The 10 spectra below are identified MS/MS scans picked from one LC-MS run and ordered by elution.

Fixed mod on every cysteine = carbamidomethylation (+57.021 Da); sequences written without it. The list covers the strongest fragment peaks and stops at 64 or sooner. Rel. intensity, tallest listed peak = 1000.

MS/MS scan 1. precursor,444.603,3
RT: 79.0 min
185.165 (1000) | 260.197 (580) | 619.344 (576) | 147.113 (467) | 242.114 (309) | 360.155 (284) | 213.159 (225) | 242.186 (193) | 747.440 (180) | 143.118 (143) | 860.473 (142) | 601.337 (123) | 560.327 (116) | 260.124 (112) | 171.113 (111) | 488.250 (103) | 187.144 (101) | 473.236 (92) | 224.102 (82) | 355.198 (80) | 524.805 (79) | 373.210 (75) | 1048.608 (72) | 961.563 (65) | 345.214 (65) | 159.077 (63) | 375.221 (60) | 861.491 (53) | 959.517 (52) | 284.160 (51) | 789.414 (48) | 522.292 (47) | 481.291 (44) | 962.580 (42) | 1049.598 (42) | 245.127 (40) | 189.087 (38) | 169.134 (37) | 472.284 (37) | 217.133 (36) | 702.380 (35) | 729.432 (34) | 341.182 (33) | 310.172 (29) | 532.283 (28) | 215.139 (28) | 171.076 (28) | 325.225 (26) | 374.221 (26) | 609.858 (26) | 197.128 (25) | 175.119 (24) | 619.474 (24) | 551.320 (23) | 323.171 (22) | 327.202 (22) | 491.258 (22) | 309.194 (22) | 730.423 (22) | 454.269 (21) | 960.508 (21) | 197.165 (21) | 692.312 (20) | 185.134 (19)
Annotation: 147.11 is y1+ +K; 260.20 is y2+ +L; 375.22 is y3+ +D; 522.29 is y4+ +F; 619.34 is y5+ +P; 310.17 is y5++; 747.44 is y6+ +K; 374.22 is y6++; 961.56 is y8+ +TL; 481.29 is y8++; 1048.61 is y9+ +S; 524.81 is y9++; 560.33 is y10++ +A; 609.86 is y11++ +V; 213.16 is b2+ +LV; 472.28 is b5+ +AST; 242.19 is y2-H2O+; 601.34 is y5-H2O+; 729.43 is y6-H2O+; 730.42 is y6-NH3+; 551.32 is y10-H2O++; 454.27 is b5-H2O+; 185.17 is a2+; 143.12 is internal-VA-CO; 159.08 is internal-AS; 171.08 is internal-ST-H2O; 171.11 is internal-VA; 187.14 is internal-TL-CO; 189.09 is internal-ST; 197.13 is internal-TL-H2O; 215.14 is internal-TL; 217.13 is internal-PF-CO; 242.11 is internal-AST-H2O; 245.13 is internal-PF; 260.12 is internal-AST; 360.16 is internal-PFD; 373.21 is internal-ASTL; 473.24 is internal-PFDL; 488.25 is internal-KPFD
Interpretation: LVASTLKPFDLK (prob. 99%)
PTMs: none | Formula: C63H106N14O17 | Explained intensity: 84% | Measured neutral mass: 1330.787 Da

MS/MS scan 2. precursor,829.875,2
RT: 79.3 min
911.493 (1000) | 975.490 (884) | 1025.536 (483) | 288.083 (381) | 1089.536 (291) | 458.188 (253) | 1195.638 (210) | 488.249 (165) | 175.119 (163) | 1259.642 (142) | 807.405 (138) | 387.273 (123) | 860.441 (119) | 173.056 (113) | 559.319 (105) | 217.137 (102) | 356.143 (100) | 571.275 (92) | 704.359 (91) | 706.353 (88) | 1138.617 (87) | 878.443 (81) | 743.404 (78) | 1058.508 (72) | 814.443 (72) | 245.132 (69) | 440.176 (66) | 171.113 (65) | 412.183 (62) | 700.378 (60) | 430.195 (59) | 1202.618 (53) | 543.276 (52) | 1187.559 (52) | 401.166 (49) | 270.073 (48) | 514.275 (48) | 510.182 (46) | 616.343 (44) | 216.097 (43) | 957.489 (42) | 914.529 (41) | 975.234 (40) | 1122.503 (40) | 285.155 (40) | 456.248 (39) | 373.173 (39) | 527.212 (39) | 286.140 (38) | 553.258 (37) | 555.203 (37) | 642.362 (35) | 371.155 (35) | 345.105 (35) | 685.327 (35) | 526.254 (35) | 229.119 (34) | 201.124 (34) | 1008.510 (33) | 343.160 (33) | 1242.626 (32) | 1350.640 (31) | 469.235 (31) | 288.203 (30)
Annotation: 175.12 is y1+ +R; 704.36 is y6+; 860.44 is y8+ +GV; 975.49 is y9+ +D; 488.25 is y9++; 1122.50 is y10+ +M[+15.9949]; 245.13 is b2+ +ML; 1058.51 is y10-CH4SO+; 1187.56 is y11-CH4SO+; 217.14 is a2+; 373.17 is internal-GVSE
Interpretation: MLYEM[+15.9949]DGVSEELAR (prob. 90%)
PTMs: oxidation on M5 | Formula: C69H111N17O26S2 | Explained intensity: 25% | Measured neutral mass: 1657.735 Da
Probably mixed in: DGDLGLNPATM[+15.9949]GDVIR, charge 2, m/z 830.40; its peaks: 173.06 is b2+; 288.08 is b3+; 288.20 is y2+; 387.27 is y3+; 401.17 is b4+; 458.19 is b5+; 559.32 is y5+; 571.28 is b6+; 706.35 is y6+; 807.41 is y7+; 878.44 is y8+; 1089.54 is y10+; 1202.62 is y11+; 1259.64 is y12+

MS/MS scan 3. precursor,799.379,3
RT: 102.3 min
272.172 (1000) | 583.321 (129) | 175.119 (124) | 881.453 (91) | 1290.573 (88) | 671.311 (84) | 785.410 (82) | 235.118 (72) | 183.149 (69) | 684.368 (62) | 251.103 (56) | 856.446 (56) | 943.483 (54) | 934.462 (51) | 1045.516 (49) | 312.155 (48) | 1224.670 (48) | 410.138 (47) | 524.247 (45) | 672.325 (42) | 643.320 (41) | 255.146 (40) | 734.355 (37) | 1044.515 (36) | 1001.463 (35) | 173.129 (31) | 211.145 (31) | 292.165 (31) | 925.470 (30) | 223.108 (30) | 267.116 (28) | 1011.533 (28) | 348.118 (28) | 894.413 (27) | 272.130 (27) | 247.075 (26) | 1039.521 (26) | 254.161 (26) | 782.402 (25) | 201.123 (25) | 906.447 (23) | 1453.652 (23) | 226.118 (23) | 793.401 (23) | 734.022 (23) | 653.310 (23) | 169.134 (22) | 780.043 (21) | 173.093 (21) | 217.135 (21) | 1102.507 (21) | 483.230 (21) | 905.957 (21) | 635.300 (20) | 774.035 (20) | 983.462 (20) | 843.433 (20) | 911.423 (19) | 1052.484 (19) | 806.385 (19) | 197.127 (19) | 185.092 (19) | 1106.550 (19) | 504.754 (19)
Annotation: 175.12 is y1+ +R; 272.17 is y2+ +P; 583.32 is y5+ +PVD; 292.17 is y5++; 684.37 is y6+ +T; 785.41 is y7+ +T; 856.45 is y8+ +A; 943.48 is y9+ +S; 1106.55 is y10+ +Y; 524.25 is b5+; 671.31 is b6+ +F; 881.45 is b8+ +PI; 1044.52 is b9+ +Y; 1290.57 is b11+ +MD; 1453.65 is b12+ +Y; 254.16 is y2-H2O+; 255.15 is y2-NH3+; 925.47 is y9-H2O+; 653.31 is b6-H2O+; 1102.51 is b20-H2O++; 643.32 is a6+; 169.13 is internal-PV-CO; 173.09 is internal-AT; 183.15 is internal-PI-CO; 197.13 is internal-PV; 211.15 is internal-PI; 223.11 is internal-YS-CO; 235.12 is internal-PH; 247.08 is internal-MD; 251.10 is internal-YS; 312.16 is internal-PVD; 410.14 is internal-YMD
Interpretation: STTPHFPIYMDYSATTPVDPR (prob. 99%)
PTMs: none | Formula: C108H158N26O34S | Explained intensity: 75% | Measured neutral mass: 2395.115 Da

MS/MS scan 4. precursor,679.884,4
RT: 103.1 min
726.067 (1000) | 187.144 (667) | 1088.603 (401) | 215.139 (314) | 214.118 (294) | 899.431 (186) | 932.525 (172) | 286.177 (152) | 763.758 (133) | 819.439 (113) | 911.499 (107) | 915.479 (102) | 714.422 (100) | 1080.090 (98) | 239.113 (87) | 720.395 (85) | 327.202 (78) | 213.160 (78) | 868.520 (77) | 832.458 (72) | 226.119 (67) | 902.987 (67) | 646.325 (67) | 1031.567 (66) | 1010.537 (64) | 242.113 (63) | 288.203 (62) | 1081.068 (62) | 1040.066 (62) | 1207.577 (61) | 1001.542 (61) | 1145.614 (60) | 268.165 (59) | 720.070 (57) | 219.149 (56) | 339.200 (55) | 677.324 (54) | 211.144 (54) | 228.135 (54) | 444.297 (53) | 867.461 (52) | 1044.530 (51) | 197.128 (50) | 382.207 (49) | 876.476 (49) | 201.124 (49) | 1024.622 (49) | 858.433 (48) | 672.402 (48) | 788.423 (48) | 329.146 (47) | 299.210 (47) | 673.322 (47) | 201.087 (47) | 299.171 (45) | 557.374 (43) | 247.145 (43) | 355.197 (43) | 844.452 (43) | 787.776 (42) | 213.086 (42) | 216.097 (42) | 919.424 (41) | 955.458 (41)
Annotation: 444.30 is y3+ +LRR; 1031.57 is y8+; 911.50 is y16++; 1040.07 is y19++ +GSI; 1088.60 is y20++ +P; 726.07 is y20+++; 763.76 is y21+++ +L; 215.14 is b2+ +TL; 286.18 is b3+ +A; 867.46 is y15-NH3++; 902.99 is y16-NH3++; 1080.09 is y20-NH3++; 197.13 is b2-H2O+; 268.17 is b3-H2O+; 339.20 is b4-H2O+; 187.14 is a2+; 201.12 is internal-SI; 211.14 is internal-LP; 214.12 is internal-AAA; 242.11 is internal-PGS; 327.20 is internal-LAAA; 355.20 is internal-LPGS
Interpretation: TLAAALPGSIAVVRPGNPELSEELRR (prob. 90%)
PTMs: none | Formula: C118H202N36O37 | Explained intensity: 59% | Measured neutral mass: 2715.507 Da

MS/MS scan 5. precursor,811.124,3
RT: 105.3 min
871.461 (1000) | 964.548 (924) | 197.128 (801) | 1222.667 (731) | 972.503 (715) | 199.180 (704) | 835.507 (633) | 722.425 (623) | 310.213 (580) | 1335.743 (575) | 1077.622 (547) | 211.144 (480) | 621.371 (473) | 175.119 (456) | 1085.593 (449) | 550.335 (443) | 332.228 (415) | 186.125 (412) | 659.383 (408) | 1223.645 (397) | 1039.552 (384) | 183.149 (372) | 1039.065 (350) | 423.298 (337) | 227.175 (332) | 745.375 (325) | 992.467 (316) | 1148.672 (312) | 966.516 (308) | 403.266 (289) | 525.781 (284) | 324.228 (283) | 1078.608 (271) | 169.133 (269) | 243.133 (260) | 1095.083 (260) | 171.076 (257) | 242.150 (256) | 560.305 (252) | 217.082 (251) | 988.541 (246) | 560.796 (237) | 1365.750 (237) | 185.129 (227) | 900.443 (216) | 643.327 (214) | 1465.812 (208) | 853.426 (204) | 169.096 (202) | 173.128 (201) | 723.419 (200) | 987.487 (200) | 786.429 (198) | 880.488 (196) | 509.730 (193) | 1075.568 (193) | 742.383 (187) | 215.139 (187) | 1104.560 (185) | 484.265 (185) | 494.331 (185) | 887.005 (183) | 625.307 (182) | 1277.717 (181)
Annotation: 175.12 is y1+ +R; 560.31 is y5+; 659.38 is y6+ +V; 871.46 is y8+ +PD; 972.50 is y9+ +T; 1085.59 is y10+ +I; 1222.67 is y11+ +H; 1335.74 is y12+ +I; 786.43 is y14++ +HV; 988.54 is y18++; 1039.07 is y19++ +T; 227.18 is b2+ +LL; 887.01 is b16++; 1078.61 is b10-H2O+; 199.18 is a2+
Interpretation: LLQTGFTVHVIHITPDVTGQVR (prob. 99%)
PTMs: none | Formula: C110H179N31O31 | Explained intensity: 30% | Measured neutral mass: 2430.350 Da

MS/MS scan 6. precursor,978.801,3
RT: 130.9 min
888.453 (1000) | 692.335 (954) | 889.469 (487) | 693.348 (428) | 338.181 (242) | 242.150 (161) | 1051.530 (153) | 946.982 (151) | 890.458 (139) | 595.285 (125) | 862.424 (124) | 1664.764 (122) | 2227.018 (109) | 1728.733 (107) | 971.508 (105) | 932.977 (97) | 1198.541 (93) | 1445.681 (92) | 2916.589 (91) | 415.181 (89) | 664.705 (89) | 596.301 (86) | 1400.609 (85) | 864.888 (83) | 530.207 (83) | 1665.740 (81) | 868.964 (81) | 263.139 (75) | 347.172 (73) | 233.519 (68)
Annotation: 338.18 is y2+ +YR; 595.29 is y4+ +QE; 692.34 is y5+ +P; 888.45 is y7+ +PV; 1051.53 is y8+ +Y; 1198.54 is y9+ +M[+15.9949]; 1400.61 is y11+ +SD; 242.15 is b2+ +LQ; 596.30 is b6-H2O+; 971.51 is b9-H2O+; 263.14 is internal-VY; 415.18 is internal-PTES; 530.21 is internal-PTESD
Interpretation: LQSEGVYVLFAPTESDM[+15.9949]YPVPQEYR (prob. 90%)
PTMs: oxidation on M17 | Formula: C133H196N30O43S | Explained intensity: 57% | Measured neutral mass: 2933.381 Da

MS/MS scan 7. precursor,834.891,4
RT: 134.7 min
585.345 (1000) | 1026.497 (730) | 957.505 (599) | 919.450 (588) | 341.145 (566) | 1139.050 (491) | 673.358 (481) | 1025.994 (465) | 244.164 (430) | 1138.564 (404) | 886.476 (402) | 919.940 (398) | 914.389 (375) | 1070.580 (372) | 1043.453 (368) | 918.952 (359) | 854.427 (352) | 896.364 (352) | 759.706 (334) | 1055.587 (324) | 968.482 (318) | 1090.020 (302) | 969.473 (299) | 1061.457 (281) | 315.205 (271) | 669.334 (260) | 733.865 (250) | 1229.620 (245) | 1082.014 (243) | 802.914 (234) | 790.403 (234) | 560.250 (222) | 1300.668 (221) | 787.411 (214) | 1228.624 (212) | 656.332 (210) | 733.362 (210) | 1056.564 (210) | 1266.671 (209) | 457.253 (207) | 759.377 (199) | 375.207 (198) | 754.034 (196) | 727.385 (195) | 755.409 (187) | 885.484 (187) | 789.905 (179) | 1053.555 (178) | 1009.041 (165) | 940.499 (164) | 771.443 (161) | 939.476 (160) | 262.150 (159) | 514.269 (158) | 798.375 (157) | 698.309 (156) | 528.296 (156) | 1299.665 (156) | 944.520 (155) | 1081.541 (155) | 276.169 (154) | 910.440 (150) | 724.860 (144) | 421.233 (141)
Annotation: 457.25 is y4+; 421.23 is y7++ +EVR; 669.33 is y11++; 733.36 is y12++ +Q; 789.91 is y13++ +L; 854.43 is y14++ +E; 918.95 is y15++ +E; 968.48 is y16++ +V; 1025.99 is y17++ +D; 1090.02 is y18++ +Q; 1138.56 is y19++ +P; 759.38 is y19+++; 914.39 is b9+; 1061.46 is b10+ +F; 939.48 is y8-NH3+; 724.86 is y12-NH3++; 910.44 is y15-NH3++; 896.36 is b9-H2O+; 1043.45 is b10-H2O+; 341.15 is internal-PQD; 733.87 is y12++ isotope; 759.71 is y19+++ isotope; 790.40 is y13++ isotope; 919.45 is y15++ isotope; 1026.50 is y17++ isotope
Interpretation: TLSHDSADSFPQDVEELQAYFDEVRPGQR (prob. 90%)
PTMs: none | Formula: C144H214N40O52 | Explained intensity: 43% | Measured neutral mass: 3335.535 Da

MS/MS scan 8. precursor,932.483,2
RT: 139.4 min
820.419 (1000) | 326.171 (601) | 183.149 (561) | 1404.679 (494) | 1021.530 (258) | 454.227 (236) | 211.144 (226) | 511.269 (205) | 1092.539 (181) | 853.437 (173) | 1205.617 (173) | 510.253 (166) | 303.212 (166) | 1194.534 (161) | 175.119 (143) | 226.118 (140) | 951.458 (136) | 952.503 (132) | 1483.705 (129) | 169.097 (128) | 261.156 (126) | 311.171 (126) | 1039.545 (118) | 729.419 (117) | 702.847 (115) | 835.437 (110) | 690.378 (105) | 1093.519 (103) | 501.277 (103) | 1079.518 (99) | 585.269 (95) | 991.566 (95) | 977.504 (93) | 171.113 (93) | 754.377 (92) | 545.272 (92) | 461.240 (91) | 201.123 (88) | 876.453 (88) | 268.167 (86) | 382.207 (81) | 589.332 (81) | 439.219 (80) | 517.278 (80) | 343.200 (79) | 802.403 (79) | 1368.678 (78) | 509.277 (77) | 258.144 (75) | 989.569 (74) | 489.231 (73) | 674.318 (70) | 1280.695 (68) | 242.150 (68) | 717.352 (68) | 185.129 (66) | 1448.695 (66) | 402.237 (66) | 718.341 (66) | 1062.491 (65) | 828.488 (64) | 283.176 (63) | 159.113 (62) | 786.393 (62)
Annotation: 175.12 is y1+ +R; 717.35 is b7+; 1092.54 is b10+ +DFL; 1205.62 is b11+ +L
Interpretation: SPSFGQLDFLLGEIGQR (prob. 90%)
PTMs: none | Formula: C84H130N22O26 | Explained intensity: 6% | Measured neutral mass: 1862.951 Da
Probably mixed in: LAGPAADGTVVSLAGLPLDQMPGGVAYEK, charge 3, m/z 933.15; its peaks: 185.13 is b2+; 242.15 is b3+; 439.22 is y3+; 510.25 is y4+; 754.38 is b9+; 820.42 is y8+; 853.44 is b10+; 951.46 is y9+; 1039.55 is b12+; 1079.52 is y10+; 1404.68 is y13+

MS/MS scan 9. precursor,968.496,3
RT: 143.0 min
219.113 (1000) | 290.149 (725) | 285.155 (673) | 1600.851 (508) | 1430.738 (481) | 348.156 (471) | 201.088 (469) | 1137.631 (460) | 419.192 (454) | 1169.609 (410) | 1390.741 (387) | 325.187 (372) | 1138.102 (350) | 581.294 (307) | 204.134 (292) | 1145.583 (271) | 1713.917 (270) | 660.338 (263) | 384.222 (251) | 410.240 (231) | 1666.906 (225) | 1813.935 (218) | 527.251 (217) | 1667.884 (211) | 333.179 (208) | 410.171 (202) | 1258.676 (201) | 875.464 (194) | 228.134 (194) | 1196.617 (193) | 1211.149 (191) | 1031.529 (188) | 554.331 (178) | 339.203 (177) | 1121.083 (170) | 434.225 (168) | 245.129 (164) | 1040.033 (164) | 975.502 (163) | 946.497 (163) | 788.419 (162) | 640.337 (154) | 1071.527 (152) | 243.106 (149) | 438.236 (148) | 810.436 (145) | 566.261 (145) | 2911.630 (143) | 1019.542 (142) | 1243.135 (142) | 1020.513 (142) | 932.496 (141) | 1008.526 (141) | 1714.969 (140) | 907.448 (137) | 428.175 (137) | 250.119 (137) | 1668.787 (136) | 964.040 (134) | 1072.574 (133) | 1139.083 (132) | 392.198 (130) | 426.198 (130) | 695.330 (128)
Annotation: 204.13 is y2+ +GK; 333.18 is y3+ +E; 434.23 is y4+ +T; 581.29 is y5+ +F; 1019.54 is y9+; 1390.74 is y12+ +TNR; 1666.91 is y14+ +YI; 1813.94 is y15+ +M[+15.9949]; 907.45 is y15++; 1121.08 is y19++; 1169.61 is y20++ +P; 1243.14 is y21++ +F; 219.11 is b2+ +AF; 290.15 is b3+ +A; 419.19 is b4+ +E; 566.26 is b5+ +F; 875.46 is y15-CH4SO++; 1211.15 is y21-CH4SO++; 325.19 is internal-PVQ; 348.16 is internal-FAE
Interpretation: AFAEFPVQSLM[+15.9949]YITNRPELVFTEGK (prob. 99%)
PTMs: oxidation on M11 | Formula: C134H203N31O39S | Explained intensity: 40% | Measured neutral mass: 2902.466 Da

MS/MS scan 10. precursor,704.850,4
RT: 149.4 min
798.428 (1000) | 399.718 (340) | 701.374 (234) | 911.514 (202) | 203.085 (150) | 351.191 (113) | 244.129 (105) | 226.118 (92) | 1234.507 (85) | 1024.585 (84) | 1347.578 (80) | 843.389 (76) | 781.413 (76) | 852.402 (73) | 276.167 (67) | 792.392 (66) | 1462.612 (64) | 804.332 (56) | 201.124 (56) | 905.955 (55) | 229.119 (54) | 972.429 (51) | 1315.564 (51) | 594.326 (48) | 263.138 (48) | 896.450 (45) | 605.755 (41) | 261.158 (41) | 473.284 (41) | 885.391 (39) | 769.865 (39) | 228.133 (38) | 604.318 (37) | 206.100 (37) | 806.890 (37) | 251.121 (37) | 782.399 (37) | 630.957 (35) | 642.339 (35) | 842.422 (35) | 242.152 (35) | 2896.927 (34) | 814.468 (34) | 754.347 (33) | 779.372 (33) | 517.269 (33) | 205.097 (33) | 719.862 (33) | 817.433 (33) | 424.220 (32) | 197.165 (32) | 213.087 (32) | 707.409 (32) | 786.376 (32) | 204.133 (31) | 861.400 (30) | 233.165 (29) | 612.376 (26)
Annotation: 473.28 is y4+; 604.32 is y5+ +M; 701.37 is y6+ +P; 351.19 is y6++; 798.43 is y7+ +P; 399.72 is y7++; 911.51 is y8+ +L; 1024.59 is y9+ +L; 203.09 is b2+ +AM; 781.41 is y7-NH3+; 201.12 is internal-VE-CO; 205.10 is internal-FG; 229.12 is internal-VE; 244.13 is internal-DK
Interpretation: AMFGFDEAHSVEDIDKLLPPMLANR (prob. 90%)
PTMs: none | Formula: C125H194N32O38S2 | Explained intensity: 56% | Measured neutral mass: 2815.371 Da

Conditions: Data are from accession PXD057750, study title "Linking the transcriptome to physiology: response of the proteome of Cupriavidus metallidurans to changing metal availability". Species: Cupriavidus metallidurans CH34. Sample details: medium: Tris-buffered mineral salt medium with sodium gluconate. Proteins were proteolysed with trypsin. The spectra come from Orbitrap Exploris 480, and fragmentation was by HCD.